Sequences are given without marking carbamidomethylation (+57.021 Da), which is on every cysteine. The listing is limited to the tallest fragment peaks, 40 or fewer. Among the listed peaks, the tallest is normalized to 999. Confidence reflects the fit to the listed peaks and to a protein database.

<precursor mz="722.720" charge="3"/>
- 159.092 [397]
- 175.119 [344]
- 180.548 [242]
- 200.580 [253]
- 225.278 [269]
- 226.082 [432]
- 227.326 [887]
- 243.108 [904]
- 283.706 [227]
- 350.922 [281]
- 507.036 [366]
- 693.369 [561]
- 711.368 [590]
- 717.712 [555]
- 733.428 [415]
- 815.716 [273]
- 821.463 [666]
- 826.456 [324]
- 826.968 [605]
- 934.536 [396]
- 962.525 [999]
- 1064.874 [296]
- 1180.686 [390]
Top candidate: NQGNTWLTAFVLKTFAQAR
Match confidence: 0.90
Chemical formula: C99H152N28O27
Calculated mass: 2165.1382 Da
Share of listed intensity explained: 48%
Cleavages seen: 6 of 18
Precursor neutral mass: 2165.138 Da
Peak identities: Imm-W 159.092, y1 175.119, b2-17 226.082, b2 243.108, y6 693.369, y13(2+) 733.428, y7 821.463, y17(2+) 962.525, y10 1180.686

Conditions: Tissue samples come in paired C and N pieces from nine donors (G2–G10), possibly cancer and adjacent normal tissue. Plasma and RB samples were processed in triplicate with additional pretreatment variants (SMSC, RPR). Sample details: material: plasma. The sample was digested using trypsin. Fragment ions were generated by HCD.